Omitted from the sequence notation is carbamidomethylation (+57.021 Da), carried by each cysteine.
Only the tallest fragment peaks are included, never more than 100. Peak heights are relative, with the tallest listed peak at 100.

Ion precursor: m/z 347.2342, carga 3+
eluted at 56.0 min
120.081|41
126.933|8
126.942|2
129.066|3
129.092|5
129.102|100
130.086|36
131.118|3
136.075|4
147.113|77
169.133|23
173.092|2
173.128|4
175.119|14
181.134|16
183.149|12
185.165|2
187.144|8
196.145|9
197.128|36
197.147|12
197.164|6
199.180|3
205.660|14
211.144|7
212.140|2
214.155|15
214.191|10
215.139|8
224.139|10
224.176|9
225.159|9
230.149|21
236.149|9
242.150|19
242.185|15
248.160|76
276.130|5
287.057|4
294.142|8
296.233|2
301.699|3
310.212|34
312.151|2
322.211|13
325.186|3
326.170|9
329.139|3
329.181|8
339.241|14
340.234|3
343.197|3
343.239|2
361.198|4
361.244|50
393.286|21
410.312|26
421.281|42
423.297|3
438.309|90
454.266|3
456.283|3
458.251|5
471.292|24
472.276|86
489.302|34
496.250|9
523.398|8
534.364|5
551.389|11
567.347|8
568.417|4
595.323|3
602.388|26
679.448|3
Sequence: KLPVLQITK [0.99]
Error: +0.6 ppm
Intensity explained: 78%
Backbone bonds with an ion: 7 of 8
Protein match: Uncharacterized protein (AWC38_SpisGene10702, A0A2B4S807)
Residues: 172-180
Organism: Stylophora pistillata
Neutral mass: 1038.681 Da
Labelled peaks: y1 147.113 | y2 248.160 | y3 361.244 | y4 489.302 | y5 602.388 | y5^2 301.699 | b2 242.185 | b3 339.241 | b4 438.309 | b5 551.389 | b6 679.448 | b6^2 340.234 | y1-H2O 129.102 | y1-NH3 130.086 | y2-H2O 230.149 | y3-H2O 343.239 | y4-H2O 471.292 | y4-NH3 472.276 | y4-H2O^2 236.149 | b2-H2O 224.176 | b2-NH3 225.159 | b3-NH3 322.211 | b4-NH3 421.281 | b4-NH3^2 211.144 | b5-NH3 534.364 | a2 214.191 | a4 410.312 | a5 523.398 | internal PV-CO 169.133 | internal IT-CO 187.144 | internal PV 197.128 | internal LQ-CO 214.155 | internal IT 215.139 | internal LQ 242.150 | internal LPV 310.212 | internal QIT-H2O 325.186 | internal QIT 343.197 | internal LPVL 423.297 | internal LQIT 456.283

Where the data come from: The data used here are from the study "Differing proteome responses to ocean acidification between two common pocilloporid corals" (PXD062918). In terms of species, the sample is from Stylophora pistillata. Conditions of this sample: material: whole body tissue; treatment: seawater pCO2 ~940 ppm; time: 62 days; medium: seawater at 28 C; method: Q Exactive HF, label-free. Protein cleavage by trypsin. For these spectra the fragmentation method was HCD.